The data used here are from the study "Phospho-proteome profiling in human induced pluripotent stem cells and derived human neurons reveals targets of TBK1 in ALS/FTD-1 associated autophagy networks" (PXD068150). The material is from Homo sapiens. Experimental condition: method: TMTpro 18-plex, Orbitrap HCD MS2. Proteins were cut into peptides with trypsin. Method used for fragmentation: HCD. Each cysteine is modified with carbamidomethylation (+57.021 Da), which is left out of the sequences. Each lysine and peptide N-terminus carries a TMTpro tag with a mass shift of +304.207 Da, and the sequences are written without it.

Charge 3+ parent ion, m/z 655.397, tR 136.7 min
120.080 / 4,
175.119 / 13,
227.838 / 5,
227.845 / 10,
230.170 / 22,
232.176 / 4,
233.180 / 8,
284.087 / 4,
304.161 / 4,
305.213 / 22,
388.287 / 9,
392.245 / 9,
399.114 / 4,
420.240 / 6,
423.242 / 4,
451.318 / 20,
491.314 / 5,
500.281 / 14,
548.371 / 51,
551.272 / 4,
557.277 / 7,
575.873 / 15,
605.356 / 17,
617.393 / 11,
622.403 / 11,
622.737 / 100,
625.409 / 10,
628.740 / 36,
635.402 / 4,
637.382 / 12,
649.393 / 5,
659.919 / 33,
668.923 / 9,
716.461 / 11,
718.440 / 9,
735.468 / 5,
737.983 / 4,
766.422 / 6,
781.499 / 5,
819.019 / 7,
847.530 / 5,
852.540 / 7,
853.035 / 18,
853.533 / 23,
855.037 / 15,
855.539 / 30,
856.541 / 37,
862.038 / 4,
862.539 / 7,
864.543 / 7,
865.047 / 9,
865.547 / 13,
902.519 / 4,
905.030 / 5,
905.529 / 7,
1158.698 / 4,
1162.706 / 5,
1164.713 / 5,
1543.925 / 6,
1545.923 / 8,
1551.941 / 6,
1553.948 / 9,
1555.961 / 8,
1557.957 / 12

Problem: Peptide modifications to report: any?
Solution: Yes, phosphorylation on S7.

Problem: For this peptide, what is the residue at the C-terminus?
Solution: The residue is lysine (K).

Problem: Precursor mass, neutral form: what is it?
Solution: From (m/z − 1.00728) × 3 we get 1963.169 Da.

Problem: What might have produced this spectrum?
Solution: SVNLKVS(+79.97)PK 99%

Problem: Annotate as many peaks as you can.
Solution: 451.318 -> y1; 548.371 -> y2; 392.245 -> b1; 491.314 -> b2; 605.356 -> b3; 718.440 -> b4; 575.873 -> b5^2; 625.409 -> b6^2; 617.393 -> y3-98; 716.461 -> y4-98; 737.983 -> y8-98^2; 659.919 -> b7-98^2; 622.737 -> prec-98^3; 649.393 -> prec-18^3; 305.213 -> whole tag